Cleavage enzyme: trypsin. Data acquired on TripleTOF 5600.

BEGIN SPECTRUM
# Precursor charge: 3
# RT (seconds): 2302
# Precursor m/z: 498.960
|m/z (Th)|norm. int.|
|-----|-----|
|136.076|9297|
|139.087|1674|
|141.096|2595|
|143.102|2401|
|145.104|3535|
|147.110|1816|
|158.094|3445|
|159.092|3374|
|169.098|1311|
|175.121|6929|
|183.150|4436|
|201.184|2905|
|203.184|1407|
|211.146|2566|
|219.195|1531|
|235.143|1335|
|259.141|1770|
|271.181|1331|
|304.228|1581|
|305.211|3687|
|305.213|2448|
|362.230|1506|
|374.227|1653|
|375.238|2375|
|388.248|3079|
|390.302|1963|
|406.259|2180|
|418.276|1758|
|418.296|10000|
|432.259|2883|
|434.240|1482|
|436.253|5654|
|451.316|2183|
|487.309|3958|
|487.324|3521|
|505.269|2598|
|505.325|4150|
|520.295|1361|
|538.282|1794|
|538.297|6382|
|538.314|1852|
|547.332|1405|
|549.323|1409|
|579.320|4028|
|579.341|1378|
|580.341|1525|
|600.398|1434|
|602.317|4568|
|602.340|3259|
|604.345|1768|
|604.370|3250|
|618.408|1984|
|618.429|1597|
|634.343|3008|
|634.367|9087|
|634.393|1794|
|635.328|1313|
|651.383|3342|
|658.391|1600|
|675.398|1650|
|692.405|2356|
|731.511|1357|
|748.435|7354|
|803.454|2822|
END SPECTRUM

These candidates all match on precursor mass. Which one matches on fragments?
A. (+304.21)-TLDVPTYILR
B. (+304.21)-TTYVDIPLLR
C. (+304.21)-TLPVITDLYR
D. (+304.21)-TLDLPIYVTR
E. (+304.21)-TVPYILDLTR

Choice D, (+304.21)-TLDLPIYVTR.

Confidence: 90%
Peaks accounted for: 175.121 y1, 375.238 y3, 538.297 y4, 651.383 y5, 748.435 y6, 406.259 b1, 634.367 b3, 158.094 y1-NH3, 259.141 y2-NH3, 520.295 y4-H2O, 136.076 immonium Y, 305.213 cleaved tag